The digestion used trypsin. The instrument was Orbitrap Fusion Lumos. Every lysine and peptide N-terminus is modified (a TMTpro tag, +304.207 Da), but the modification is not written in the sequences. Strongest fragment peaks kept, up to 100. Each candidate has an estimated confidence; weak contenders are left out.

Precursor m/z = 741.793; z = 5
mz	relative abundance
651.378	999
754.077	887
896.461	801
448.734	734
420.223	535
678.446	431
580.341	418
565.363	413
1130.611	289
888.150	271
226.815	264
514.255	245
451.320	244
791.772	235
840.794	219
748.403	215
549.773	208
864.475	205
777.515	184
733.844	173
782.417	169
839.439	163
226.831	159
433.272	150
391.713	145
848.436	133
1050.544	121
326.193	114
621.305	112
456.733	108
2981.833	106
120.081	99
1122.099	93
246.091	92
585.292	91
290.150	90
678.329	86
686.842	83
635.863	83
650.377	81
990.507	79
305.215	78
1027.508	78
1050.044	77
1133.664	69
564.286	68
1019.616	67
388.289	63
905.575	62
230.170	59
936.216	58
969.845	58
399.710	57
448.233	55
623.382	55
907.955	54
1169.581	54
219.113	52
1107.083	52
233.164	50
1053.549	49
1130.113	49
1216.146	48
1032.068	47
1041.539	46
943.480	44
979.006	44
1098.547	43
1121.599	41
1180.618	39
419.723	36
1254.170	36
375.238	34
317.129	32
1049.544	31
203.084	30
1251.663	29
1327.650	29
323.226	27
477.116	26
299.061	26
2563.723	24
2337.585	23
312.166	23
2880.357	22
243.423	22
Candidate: GAFAMGGMAAFIP(ox)SKDEEHNNQVLNK
Certainty: 0.80
Alternatives: GAFAMGGMAAFIPSKDEEH(ox)NNQVLNK - 0.15
Precursor neutral mass: 3703.929 Da
Labelled peaks, taking the likeliest candidate:
| m/z | ion |
|---|---|
| 120.081 | immonium F |
| 246.091 | int. MGG |
| 290.150 | int. AFA |
| 305.215 | whole tag |
| 317.129 | int. AMGG |
| 433.272 | b2 |
| 451.320 | y1 |
| 565.363 | y2 |
| 580.341 | b3 |
| 623.382 | a4 |
| 635.863 | y8++ |
| 651.378 | b4 |
| 678.446 | y3 |
| 777.515 | y4 |
| 782.417 | b5 |
| 839.439 | b6 |
| 896.461 | b7 |
| 905.575 | y5 |
| 1019.616 | y6 |
| 1027.508 | b8 |
| 1098.547 | b9 |
| 1133.664 | y7 |
| 1169.581 | b10 |